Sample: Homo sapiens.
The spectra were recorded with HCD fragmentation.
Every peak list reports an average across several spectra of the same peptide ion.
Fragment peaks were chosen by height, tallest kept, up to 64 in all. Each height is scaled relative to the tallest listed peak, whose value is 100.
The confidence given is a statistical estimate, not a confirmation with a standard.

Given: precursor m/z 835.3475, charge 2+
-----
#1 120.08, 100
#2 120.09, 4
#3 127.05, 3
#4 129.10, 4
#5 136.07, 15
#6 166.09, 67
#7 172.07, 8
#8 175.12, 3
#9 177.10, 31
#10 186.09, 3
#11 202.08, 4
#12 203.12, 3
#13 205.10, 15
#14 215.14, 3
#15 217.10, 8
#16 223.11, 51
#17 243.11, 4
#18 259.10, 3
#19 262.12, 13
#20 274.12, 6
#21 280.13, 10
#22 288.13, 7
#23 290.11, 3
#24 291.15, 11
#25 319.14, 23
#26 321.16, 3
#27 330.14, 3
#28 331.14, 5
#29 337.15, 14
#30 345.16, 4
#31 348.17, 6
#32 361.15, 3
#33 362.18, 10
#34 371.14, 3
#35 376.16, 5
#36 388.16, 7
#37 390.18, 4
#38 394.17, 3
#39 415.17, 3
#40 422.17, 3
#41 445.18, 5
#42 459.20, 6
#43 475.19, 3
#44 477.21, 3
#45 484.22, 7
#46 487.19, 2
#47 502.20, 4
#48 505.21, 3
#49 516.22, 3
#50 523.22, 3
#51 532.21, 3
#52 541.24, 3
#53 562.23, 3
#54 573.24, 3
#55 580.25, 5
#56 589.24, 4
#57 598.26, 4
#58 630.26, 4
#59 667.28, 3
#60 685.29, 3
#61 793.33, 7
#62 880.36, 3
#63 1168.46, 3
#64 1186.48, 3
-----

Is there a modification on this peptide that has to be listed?
No, none to report.

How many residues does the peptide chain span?
It contains 20 residues.

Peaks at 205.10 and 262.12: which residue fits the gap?
Gap: 57.02 | Match: glycine (G) | Residue mass: 57.02

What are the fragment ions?
166.09 is y1 +F; 223.11 is y2 +G; 280.13 is y3 +G; 337.15 is y4 +G; 484.22 is y5 +F; 541.24 is y6 +G; 598.26 is y7 +G; 685.29 is y8 +S; 205.10 is b2 +GF; 262.12 is b3 +G; 319.14 is b4 +G; 390.18 is b5 +A; 477.21 is b6 +S; 1186.48 is b15; 667.28 is y8-H2O; 459.20 is b6-H2O; 516.22 is b7-H2O; 573.24 is b8-H2O; 630.26 is b9-H2O; 793.33 is b10-H2O; 880.36 is b11-H2O; 1168.46 is b15-H2O; 177.10 is a2; 291.15 is a4; 362.18 is a5; 172.07 is internal GGG; 186.09 is internal GGA; 202.08 is internal SGG; 259.10 is internal SGGG; 120.08 is imm F; 136.07 is imm Y

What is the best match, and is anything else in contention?
1) GFGGASGGGYSSSGGFGGGF [99%]

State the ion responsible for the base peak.
The m/z 120.08 peak is imm F, meaning the immonium ion of phenylalanine.

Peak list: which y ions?
y1, y2, y3, y4, y5, y6, y7 and y8.

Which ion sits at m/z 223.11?
The peak at m/z 223.11 is y2: the last 2 residues (GF), charge 1+.